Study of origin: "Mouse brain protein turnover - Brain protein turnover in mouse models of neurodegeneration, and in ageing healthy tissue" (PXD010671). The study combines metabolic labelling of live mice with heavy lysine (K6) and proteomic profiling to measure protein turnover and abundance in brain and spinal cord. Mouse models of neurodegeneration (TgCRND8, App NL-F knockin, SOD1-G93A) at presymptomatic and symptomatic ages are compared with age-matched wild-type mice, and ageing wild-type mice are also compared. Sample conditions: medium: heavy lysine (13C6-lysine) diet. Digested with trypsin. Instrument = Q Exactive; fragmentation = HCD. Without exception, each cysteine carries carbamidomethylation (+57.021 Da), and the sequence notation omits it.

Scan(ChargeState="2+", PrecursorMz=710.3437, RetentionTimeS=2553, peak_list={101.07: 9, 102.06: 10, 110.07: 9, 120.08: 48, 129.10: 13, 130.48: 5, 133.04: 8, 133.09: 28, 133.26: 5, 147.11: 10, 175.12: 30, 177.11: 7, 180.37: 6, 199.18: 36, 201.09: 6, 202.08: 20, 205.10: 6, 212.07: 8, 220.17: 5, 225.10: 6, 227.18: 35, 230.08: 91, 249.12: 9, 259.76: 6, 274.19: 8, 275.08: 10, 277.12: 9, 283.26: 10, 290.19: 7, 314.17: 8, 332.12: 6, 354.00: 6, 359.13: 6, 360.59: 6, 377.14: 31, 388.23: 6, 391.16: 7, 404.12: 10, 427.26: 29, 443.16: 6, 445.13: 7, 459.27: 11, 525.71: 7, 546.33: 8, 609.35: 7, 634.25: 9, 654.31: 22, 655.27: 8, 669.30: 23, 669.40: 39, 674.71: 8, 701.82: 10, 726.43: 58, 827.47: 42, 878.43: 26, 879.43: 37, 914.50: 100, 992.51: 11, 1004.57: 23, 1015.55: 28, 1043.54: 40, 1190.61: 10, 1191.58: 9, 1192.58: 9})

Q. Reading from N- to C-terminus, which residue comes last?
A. R, arginine.

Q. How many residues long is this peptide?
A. It contains 13 residues.

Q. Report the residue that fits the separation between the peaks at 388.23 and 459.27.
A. Gap: 71.04 | Match: alanine (A) | Residue mass: 71.04

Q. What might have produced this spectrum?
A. DNFESTGPLANVR [confident]

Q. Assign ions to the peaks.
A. immonium E 102.06, immonium F 120.08, y1 175.12, a2 202.08, b2-H2O 212.07, b2 230.08, int(FE-CO) 249.12, y2 274.19, int(FE) 277.12, b3-H2O 359.13, b3 377.14, y3 388.23, int(NFE) 391.16, y4 459.27, y6 669.40, y7 726.43, y8 827.47, y9 914.50, y10 1043.54, y11 1190.61

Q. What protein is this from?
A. Nitric oxide synthase 1 (Nos1, Q9Z0J4), residues 866 to 878.

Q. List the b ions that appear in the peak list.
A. b2 and b3.